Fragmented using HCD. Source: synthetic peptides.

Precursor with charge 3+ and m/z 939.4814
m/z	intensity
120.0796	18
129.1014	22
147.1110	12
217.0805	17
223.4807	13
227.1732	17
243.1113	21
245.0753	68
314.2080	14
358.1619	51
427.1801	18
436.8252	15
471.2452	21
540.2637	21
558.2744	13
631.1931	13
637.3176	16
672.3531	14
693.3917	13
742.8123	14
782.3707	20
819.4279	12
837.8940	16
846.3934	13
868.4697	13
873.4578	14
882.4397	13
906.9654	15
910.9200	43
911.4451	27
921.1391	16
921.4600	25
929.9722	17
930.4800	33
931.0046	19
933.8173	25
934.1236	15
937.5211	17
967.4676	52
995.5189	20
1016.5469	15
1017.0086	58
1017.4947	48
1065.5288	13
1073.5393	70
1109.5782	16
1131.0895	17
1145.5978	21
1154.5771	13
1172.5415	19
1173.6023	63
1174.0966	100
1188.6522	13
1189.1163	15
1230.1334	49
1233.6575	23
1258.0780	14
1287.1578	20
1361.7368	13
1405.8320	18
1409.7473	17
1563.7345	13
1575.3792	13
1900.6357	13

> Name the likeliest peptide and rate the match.
DEIISLLVLEQFMIGGHC(cam)NDKASVK
Match confidence: near certain, 99%

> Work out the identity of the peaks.
120.08 (F immonium); 129.10 (y1-H2O); 147.11 (y1); 217.08 (a2); 227.17 (internal II); 245.08 (b2); 314.21 (internal IIS); 358.16 (b3); 471.25 (b4); 540.26 (b5-H2O); 558.27 (b5); 782.37 (y14(2+)); 837.89 (y15-NH3(2+)); 846.39 (y15(2+)); 910.92 (y16(2+)); 921.46 (y8); 933.82 (p-NH3(3+)); 967.47 (y17(2+)); 1017.01 (y18(2+)); 1073.54 (y19(2+)); 1172.54 (y11); 1173.60 (y21(2+)); 1174.10 (y21(2+) 13C); 1230.13 (y22(2+)); 1563.73 (y14)

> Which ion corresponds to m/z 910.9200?
You are looking at y16(2+) at m/z 910.9200, which corresponds to the last 16 residues (EQFMIGGHCNDKASVK), charge 2+.

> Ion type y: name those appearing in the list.
y1, y8, y11, y14, y15, y16, y17, y18, y19, y21 and y22.